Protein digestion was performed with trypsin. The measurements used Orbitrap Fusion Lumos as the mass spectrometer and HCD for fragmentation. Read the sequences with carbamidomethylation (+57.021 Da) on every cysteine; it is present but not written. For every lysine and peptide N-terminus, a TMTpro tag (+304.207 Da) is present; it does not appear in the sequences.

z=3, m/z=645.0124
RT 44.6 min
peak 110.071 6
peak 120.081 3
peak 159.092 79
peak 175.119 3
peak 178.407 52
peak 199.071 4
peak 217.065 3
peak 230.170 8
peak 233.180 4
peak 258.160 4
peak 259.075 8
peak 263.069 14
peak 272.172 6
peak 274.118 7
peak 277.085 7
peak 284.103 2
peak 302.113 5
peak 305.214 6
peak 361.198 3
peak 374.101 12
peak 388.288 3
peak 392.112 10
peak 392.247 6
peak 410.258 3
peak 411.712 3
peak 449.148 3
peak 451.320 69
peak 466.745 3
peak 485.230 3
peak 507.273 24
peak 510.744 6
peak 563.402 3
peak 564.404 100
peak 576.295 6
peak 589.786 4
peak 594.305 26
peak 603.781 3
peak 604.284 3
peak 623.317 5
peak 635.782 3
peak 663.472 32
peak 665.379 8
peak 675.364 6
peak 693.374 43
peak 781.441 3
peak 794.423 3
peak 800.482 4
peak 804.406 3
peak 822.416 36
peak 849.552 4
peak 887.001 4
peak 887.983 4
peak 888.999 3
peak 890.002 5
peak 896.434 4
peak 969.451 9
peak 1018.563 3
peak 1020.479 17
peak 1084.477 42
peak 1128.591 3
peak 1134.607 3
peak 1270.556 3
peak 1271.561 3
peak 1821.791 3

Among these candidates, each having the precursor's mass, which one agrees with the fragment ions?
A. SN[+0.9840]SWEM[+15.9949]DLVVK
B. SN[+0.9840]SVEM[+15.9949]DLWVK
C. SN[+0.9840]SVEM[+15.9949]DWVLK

Answer: C, SN[+0.9840]SVEM[+15.9949]DWVLK. Tally of matched b and y ions: 4 for A, 9 for B and 12 for C.

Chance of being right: 99%
Fragment assignments: 564.404 y(2), 159.092 imm(W), 451.320 y(1), 693.374 b(4), 1084.477 b(7), 822.416 b(5), 663.472 y(3), 594.305 b(3), 507.273 b(2), 1020.479 b(7)-CH4SO, 263.069 int M[+15.9949]D, 374.101 int EM[+15.9949]D-H2O, 392.112 int EM[+15.9949]D, 969.451 b(6), 259.075 int EM[+15.9949]-H2O, 665.379 a(4), 274.118 int DW-CO, 277.085 int EM[+15.9949], 305.214 tag ion, 392.247 b(1), 675.364 b(4)-H2O, 576.295 b(3)-H2O, 302.113 int DW, 849.552 y(4), 449.148 int M[+15.9949]DW, 794.423 a(5), 1271.561 b(8)+i, 1270.556 b(8), 804.406 b(5)-H2O